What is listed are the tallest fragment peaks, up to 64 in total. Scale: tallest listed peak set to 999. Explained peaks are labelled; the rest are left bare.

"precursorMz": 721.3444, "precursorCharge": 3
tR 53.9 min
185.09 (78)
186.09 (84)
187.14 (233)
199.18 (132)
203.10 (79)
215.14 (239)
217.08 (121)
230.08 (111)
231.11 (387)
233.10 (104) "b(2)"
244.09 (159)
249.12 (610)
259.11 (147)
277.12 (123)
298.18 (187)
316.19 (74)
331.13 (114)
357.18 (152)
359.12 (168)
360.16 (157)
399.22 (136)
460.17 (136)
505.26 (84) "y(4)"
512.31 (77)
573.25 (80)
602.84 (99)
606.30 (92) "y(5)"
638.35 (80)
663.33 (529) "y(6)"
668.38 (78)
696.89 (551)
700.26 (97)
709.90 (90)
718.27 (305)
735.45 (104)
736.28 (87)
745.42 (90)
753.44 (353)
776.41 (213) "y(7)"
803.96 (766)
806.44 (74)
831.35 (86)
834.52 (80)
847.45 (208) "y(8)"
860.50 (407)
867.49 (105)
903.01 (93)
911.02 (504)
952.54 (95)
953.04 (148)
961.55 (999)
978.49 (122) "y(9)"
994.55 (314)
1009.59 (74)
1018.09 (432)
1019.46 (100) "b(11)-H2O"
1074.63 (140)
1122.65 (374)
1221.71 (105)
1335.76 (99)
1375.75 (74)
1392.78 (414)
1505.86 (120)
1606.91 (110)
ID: TMVQGGGTFGTFMAIGTGIRC[Carbamidomethyl]
Estimated confidence: 90%
Alternative assignments: none in contention
Molecular formula: C92H148N26O28S3
Mass error: -0.2 ppm
Intensity explained: 11%
Protein match: Reactive oxygen species modulator 1 (Dmel\CG6878, Q9VUM2)
Position in protein: 59-79
Taxon: Drosophila melanogaster
Precursor neutral mass: 2161.011 Da
Likely also present: EFTDNELITTLTIGNVKC[Carbamidomethyl]VRVYKAV, 4+, precursor 721.64. Ions: b(2) 277.12; y(6) 735.45; b(6) 736.28; y(7) 834.52; y(8) 994.55; y(9) 1122.65; y(10) 1221.71; y(11) 1335.76; y(12) 1392.78; y(13) 1505.86; y(14) 1606.91

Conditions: The sample was prepared from Drosophila melanogaster. Sample conditions: material: ovary; genotype: transgenic Zucchini-TurboID; treatment: bait: Zucchini-TurboID; extract: streptavidin-enriched biotinylated peptides. Enzymatic digestion was performed using trypsin. How were the spectra acquired? On Orbitrap Eclipse, using HCD.